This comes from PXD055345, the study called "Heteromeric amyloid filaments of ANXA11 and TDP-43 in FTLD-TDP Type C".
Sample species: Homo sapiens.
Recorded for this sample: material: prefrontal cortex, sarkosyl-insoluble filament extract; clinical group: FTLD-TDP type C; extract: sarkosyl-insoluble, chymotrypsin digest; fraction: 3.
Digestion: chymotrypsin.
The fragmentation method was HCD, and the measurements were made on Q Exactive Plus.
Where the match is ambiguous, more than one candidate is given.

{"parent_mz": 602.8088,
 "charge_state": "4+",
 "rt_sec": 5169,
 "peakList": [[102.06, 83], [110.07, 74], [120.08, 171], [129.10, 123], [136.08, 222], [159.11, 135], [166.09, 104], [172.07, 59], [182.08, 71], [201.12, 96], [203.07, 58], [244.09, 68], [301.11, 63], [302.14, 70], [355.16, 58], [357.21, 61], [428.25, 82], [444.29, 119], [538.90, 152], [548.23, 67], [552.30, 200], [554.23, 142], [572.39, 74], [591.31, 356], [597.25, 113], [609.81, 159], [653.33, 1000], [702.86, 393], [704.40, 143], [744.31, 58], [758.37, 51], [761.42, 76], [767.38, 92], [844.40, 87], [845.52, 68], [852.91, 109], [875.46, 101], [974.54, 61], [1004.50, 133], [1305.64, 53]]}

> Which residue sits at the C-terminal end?
Residue: leucine or isoleucine (L/I).

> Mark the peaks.
444.29 (y4+), 572.39 (y5+), 974.54 (y8+), 609.81 (y10++), 702.86 (y12++), 767.38 (y13++), 852.91 (y15++), 357.21 (b3+), 428.25 (b4+), 591.31 (b5+), 704.40 (b6+), 761.42 (b7+), 875.46 (b8+), 1004.50 (b9+), 552.30 (b10++), 1305.64 (b12+), 653.33 (b12++), 758.37 (y13-H2O++), 844.40 (y15-NH3++), 172.07 (internal-GN), 203.07 (internal-SD), 244.09 (internal-NE), 301.11 (internal-GNE), 302.14 (internal-VSD), 102.06 (immonium E), 136.08 (immonium Y)

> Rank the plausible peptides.
  KEVAYLGNEVSDEEC[+57.0215]LKRVGL, very high, 99%

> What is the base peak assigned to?
What appears at m/z 653.33 is b12++, namely the first 12 residues (KEVAYLGNEVSD), charge 2+.

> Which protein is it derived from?
N-acylneuraminate cytidylyltransferase (CMAS, Q8NFW8), residues 366 to 386.

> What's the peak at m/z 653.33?
For m/z 653.33, the assignment is b12++: the first 12 residues (KEVAYLGNEVSD), charge 2+.

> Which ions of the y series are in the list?
y4, y5, y8, y10, y12, y13 and y15.